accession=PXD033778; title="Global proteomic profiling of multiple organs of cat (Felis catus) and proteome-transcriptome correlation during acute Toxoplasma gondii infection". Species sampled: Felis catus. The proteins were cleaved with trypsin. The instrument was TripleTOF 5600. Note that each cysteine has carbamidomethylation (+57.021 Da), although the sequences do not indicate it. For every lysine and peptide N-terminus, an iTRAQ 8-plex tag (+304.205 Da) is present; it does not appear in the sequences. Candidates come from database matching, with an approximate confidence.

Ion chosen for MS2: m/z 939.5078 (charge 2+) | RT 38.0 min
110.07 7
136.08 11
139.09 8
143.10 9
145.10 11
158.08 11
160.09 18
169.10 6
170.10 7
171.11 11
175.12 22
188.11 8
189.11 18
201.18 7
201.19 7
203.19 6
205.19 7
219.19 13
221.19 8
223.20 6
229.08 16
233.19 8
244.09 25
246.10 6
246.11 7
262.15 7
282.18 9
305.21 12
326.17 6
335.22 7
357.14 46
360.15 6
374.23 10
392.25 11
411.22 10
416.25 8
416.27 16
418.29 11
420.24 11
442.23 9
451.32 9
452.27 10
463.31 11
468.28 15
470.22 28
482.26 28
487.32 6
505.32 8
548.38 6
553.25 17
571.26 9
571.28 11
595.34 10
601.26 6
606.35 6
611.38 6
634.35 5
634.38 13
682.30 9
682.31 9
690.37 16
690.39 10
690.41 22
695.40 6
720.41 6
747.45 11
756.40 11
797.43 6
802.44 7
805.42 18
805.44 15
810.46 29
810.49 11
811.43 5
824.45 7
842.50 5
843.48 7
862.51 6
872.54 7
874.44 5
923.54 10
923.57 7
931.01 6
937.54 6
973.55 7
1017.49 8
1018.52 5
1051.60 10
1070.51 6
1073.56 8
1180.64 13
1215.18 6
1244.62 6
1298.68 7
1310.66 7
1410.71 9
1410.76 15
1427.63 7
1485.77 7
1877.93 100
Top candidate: YVQELPLEADGALR
Probability: 0.90
Lower-ranked matches: none
Precursor error: -10.2 ppm | Matched intensity: 10% | From protein: von Willebrand factor A domain containing 5A (VWA5A, A0ABI7Z450) | Residues: 129-142 | Precursor neutral mass: 1877.001 Da | Order not shown by the fragments: V2-Q3, L5-D10, G11-L13
Assigned peaks: 175.12 -> y1+; 416.27 -> y4+; 1410.76 -> y13+; 468.28 -> b1+; 305.21 -> tag ion; 136.08 -> Y immonium; 824.45 -> b4+; 931.01 -> precursor-NH3++; 695.40 -> b3+